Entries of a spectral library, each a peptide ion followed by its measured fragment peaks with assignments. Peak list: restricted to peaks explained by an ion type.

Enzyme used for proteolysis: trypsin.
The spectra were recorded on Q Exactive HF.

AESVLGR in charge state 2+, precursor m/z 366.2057
173.092 53 a2
175.118 100 y1
201.087 36 b2
232.141 24 y2
345.220 29 y3
531.324 75 y5
Est. probability: 0.95

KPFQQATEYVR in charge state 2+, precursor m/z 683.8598
120.081 67 imm. F
136.076 60 imm. Y
158.093 22 y1-NH3
175.119 99 y1
209.128 25 b2-NH3
217.134 69 internal-PF-CO
226.156 42 b2
245.128 47 internal-PF
276.135 18 internal-FQ
355.211 59 b3-H2O
373.184 40 internal-PFQ
437.252 34 y3
566.291 17 y4
667.341 29 y5
738.373 79 y6
866.437 85 y7
977.469 54 y8-NH3
994.503 99 y8
1141.564 97 y9
1238.607 100 y10
Est. probability: 0.99

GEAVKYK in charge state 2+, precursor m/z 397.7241
129.102 100 y1-H2O
130.086 12 y1-NH3
136.076 17 imm. Y
147.113 11 y1
159.077 35 a2
187.071 23 b2
258.107 5 b3
292.164 10 y2-H2O
310.176 20 y2
438.271 10 y3
462.270 10 internal-AVKY
537.339 9 y4
608.379 15 y5
Est. probability: 0.99

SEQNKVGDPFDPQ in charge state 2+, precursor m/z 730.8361
120.082 4 imm. F
130.050 10 y1-NH3
147.076 29 y1
189.088 6 a2
217.083 5 b2
226.120 6 y2-H2O
227.102 7 y2-NH3
243.110 4 internal-QN
243.146 4 internal-NK
244.129 100 y2
359.157 8 y3
360.156 11 internal-DPF
459.185 4 b4
668.339 6 b6-H2O
686.345 10 b6
858.402 8 b8
Est. probability: 0.99

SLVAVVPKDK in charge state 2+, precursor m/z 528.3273
129.102 100 y1-H2O
130.086 19 y1-NH3
147.113 22 y1
173.128 92 a2
201.124 58 b2
262.140 31 y2
300.191 20 b3
341.182 13 internal-PKD
487.285 78 y4
586.358 19 y5
756.461 15 y7
Est. probability: 0.99